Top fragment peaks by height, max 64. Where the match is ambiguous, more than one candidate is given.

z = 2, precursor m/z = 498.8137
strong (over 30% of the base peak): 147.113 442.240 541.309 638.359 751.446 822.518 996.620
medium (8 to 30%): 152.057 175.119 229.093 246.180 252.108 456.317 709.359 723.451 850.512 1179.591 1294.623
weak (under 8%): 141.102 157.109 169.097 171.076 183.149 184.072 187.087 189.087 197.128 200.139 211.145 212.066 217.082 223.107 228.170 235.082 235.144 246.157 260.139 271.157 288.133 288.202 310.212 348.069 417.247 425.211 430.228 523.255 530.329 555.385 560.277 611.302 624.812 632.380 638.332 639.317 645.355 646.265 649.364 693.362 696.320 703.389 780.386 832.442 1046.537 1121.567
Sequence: RAVDVPLVK
Confidence in the match: very high
Next best: none
PTMs: none
Monoisotopic mass: 995.6128 Da
Matched intensity: 72%
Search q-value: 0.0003
Species: Caenorhabditis elegans
Order not fixed by the main ion series: R1-D4
Labelled peaks:
147.113 y1
183.149 PL-CO internal
197.128 VP internal
211.145 PL internal
228.170 y2-H2O
246.180 y2
271.157 b5++
310.212 VPL internal
417.247 b8-NH3++
425.211 b4-NH3
442.240 b4
456.317 y4
541.309 b5
555.385 y5
638.359 b6
723.451 a7
751.446 b7
822.518 a8
850.512 b8
996.620 precursor

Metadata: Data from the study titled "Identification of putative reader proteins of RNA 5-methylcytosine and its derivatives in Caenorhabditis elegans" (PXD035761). Sample species: Caenorhabditis elegans. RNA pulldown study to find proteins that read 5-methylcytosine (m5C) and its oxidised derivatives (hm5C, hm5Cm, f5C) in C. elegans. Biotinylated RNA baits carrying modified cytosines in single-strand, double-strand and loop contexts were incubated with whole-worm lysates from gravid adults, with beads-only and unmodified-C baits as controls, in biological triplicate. Recorded for this sample: material: whole worm lysate, RNA bait pulldown; time: gravid adult; medium: NGM plates with E. coli HB101. The protease here was trypsin. Acquisition was done on Q Exactive. Note that fragments of known charge are reported as if singly charged.